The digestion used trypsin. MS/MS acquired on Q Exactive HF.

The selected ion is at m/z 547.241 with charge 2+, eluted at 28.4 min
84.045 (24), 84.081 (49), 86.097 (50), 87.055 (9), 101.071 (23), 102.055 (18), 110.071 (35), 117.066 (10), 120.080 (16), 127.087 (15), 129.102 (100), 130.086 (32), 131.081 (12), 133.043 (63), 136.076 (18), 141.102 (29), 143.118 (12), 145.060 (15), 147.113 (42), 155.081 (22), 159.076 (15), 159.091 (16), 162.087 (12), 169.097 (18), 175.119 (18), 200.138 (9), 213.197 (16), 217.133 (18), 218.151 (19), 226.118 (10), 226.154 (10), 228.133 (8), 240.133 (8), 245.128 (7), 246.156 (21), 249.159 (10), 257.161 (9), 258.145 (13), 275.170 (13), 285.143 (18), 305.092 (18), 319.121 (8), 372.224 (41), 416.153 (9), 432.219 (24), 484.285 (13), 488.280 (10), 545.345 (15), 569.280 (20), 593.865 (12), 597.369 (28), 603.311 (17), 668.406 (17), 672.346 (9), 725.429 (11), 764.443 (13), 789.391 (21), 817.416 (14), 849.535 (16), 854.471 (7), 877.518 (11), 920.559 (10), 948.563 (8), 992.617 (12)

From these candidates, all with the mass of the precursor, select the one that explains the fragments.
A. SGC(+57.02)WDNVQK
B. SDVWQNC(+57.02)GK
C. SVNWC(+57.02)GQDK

It is A, SGC(+57.02)WDNVQK.

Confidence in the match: 0.99
Annotated peaks: Q-NH3 immonium 84.045 | K-NH3 immonium 84.081 | N immonium 87.055 | Q immonium 101.071 | a2 117.066 | y1-H2O 129.102 | y1-NH3 130.086 | C(cam) immonium 133.043 | b2 145.060 | y1 147.113 | W immonium 159.091 | y2-H2O 257.161 | y2-NH3 258.145 | y2 275.170 | b3 305.092 | y4 488.280 | y5 603.311 | y6 789.391